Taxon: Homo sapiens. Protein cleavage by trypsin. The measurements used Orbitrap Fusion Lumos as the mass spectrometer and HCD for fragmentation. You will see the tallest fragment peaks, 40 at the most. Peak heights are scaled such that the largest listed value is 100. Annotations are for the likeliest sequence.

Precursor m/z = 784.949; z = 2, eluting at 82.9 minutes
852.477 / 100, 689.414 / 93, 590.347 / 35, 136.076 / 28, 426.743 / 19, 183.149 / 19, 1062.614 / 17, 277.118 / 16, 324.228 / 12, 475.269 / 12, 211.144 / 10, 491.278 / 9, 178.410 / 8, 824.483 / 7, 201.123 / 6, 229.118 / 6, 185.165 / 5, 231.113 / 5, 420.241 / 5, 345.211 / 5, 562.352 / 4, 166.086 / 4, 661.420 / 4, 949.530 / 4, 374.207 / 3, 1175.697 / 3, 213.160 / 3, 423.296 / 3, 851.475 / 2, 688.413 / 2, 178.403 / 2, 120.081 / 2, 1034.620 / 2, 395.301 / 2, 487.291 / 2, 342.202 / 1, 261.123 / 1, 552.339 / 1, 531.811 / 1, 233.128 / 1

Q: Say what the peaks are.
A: 166.086 = y1 +F, 420.241 = b1 +[TMTpro]-D, 491.278 = b2 +A, 590.347 = b3 +V, 689.414 = b4 +V, 852.477 = b5 +Y, 949.530 = b6 +P, 1062.614 = b7 +I, 1175.697 = b8 +L, 277.118 = y2-18, 562.352 = a3, 661.420 = a4, 824.483 = a5, 1034.620 = a7, 183.149 = int PI-28, 185.165 = int LV-28, 201.123 = int VE-28, 211.144 = int PI, 213.160 = int LV, 229.118 = int VE, 233.128 = int YP-28, 261.123 = int YP, 324.228 = int PIL, 342.202 = int LVE, 374.207 = int YPI, 423.296 = int PILV, 487.291 = int YPIL, 552.339 = int PILVE, 120.081 = immonium F, 136.076 = immonium Y

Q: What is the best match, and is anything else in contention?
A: [TMTpro]-DAVVYPILVEF
Est. probability: 0.99
Alternative assignments: n/a

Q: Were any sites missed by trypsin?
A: Missed cleavages: none.

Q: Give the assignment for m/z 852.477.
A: That peak, m/z 852.477, is b5: the first 5 residues (DAVVY), charge 1+.